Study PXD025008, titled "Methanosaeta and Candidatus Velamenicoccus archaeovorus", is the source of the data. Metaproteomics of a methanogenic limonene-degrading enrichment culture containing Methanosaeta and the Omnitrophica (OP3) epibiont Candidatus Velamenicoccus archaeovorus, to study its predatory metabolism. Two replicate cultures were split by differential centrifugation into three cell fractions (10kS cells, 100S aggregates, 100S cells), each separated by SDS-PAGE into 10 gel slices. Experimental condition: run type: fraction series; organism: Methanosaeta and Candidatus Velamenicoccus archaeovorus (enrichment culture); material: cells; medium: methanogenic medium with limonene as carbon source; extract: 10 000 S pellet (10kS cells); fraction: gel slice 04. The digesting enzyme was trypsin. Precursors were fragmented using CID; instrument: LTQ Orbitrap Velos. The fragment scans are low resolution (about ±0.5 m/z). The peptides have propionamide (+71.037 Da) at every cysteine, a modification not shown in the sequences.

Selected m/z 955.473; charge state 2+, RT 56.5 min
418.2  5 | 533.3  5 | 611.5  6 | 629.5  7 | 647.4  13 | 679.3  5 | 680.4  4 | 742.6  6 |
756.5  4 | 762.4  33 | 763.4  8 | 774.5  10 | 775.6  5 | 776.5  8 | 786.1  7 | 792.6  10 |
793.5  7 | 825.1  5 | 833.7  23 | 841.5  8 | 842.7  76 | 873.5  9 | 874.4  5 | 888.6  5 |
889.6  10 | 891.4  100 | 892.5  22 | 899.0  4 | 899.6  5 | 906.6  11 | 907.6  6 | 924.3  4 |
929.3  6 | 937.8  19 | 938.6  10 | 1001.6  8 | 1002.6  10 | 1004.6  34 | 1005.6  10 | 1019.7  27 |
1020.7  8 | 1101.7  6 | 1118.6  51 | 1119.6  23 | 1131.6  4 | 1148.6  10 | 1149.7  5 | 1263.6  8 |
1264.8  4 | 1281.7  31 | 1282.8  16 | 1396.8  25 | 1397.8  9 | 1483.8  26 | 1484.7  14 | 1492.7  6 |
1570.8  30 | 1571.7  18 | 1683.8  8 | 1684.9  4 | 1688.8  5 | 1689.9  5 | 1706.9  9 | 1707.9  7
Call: LLLSSDYNIEDNDTLGK
Certainty: near certain
Modifications: none
Molecular formula: C82H132N20O32
Intensity explained: 88%
Residues whose order the peaks leave open: T14-L15, G16-K17
Peak annotations: y4 (418.2) | y5 (533.3) | b6-H2O (611.5) | y6 (647.4) | y13^2 (742.6) | y7 (762.4) | y7+i (763.4) | b7-H2O (774.5) | b7-H2O+i (775.6) | y14^2 (786.1) | b7 (792.6) | y15-H2O^2 (833.7) | y15^2 (842.7) | y8-H2O (873.5) | b8-H2O (888.6) | b8-NH3 (889.6) | y8 (891.4) | y8+i (892.5) | y16^2 (899.0) | b8 (906.6) | b8+i (907.6) | b9-H2O (1001.6) | b9-NH3 (1002.6) | y9 (1004.6) | y9+i (1005.6) | b9 (1019.7) | b9+i (1020.7) | y10-NH3 (1101.7) | y10 (1118.6) | y10+i (1119.6) | b10-NH3 (1131.6) | b10 (1148.6) | b10+i (1149.7) | b11 or y11-H2O (1263.6) | y11 (1281.7) | y11+i (1282.8) | y12 (1396.8) | y12+i (1397.8) | y13 (1483.8) | y13+i (1484.7) | b13 (1492.7) | y14 (1570.8) | y14+i (1571.7) | y15 (1683.8) | y15+i (1684.9) | b15-H2O (1688.8) | b15 (1706.9) | b15+i (1707.9)